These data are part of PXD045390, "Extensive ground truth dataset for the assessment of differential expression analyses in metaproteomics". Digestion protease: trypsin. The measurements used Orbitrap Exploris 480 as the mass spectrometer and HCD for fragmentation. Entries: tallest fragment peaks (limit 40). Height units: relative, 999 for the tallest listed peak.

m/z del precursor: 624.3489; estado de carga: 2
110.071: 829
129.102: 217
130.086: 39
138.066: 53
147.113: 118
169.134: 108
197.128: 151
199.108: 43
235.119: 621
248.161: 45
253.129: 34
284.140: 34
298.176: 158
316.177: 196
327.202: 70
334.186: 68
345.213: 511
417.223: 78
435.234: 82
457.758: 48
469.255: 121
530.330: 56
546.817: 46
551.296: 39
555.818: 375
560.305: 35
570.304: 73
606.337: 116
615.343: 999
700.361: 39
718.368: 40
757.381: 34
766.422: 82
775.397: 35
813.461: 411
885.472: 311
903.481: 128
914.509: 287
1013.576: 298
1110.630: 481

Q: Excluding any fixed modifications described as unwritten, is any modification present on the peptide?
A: None.

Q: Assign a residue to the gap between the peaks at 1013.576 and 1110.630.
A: Delta = 97.054; match: proline (P) (residue mass 97.053).

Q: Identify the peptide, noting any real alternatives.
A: HPVTPWGKPTK - 0.99

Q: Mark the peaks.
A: prec-H2O++ = 615.34, imm H = 110.07, b2 = 235.12, y3 = 345.21, y10 = 1110.63, y7 = 813.46, y10++ = 555.82, b8-H2O = 885.47, y9 = 1013.58, y8 = 914.51, y1-H2O = 129.10, b3-H2O = 316.18, int. PVT = 298.18, int. PV = 197.13, b8 = 903.48, int. PWGK = 469.26, y1 = 147.11, int. PV-CO = 169.13, b4 = 435.23, b4-H2O = 417.22, y3-H2O = 327.20, b3 = 334.19, y5 = 530.33, y8++ = 457.76, y10-H2O++ = 546.82, y2 = 248.16, int. TP = 199.11, b6 = 718.37, b6-H2O = 700.36, y1-NH3 = 130.09, b10++ = 551.30, b7-H2O = 757.38, int. PW = 284.14